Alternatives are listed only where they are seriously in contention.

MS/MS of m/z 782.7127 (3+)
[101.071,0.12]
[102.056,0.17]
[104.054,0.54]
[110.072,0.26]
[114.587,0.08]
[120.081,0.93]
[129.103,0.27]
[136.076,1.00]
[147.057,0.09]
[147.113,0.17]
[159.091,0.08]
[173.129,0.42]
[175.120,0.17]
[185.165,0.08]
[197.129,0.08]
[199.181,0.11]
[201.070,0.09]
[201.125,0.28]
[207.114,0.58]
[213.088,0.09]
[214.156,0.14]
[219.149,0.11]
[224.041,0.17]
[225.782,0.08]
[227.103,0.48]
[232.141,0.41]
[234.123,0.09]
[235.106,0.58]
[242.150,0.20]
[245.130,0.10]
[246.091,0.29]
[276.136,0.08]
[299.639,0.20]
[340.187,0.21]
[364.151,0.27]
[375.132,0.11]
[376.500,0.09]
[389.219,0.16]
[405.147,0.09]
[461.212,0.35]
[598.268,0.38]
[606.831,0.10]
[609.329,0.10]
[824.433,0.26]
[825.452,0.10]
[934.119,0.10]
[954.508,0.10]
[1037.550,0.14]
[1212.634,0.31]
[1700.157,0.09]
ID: MNEEM[Oxidation]EQIIFQIILHGGN[Deamidated]GR
Posterior probability: 90%
Mods: oxidation on M5 and deamidation on N18 | Precursor mass error: +0.8 ppm | Share of listed intensity explained: 42% | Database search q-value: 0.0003 | Protein match: Lichenan-specific phosphotransferase enzyme IIA component (licA, P46319) | Protein positions: 1-20
Ion assignments: Imm-Q 101.071; Imm-E 102.056; Imm-M 104.054; Imm-H 110.072; Imm-F 120.081; y1 175.120; y2 232.141; b2 246.091; y6++ 299.639; b3 375.132; internal IFQ 389.219; internal M[Oxidation]EQ 405.147; y5 461.212; y6 598.268; y11++ 606.831; y8 824.433; y11 1212.634

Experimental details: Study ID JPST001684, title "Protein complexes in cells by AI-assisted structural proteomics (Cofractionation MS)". Sample origin: Bacillus subtilis subsp. subtilis str. 168. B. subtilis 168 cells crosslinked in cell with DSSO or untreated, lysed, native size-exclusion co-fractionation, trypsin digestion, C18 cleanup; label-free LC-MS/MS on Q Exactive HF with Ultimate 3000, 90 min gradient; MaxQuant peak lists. Sample details: strain: 168. Proteins were cut into peptides with trypsin.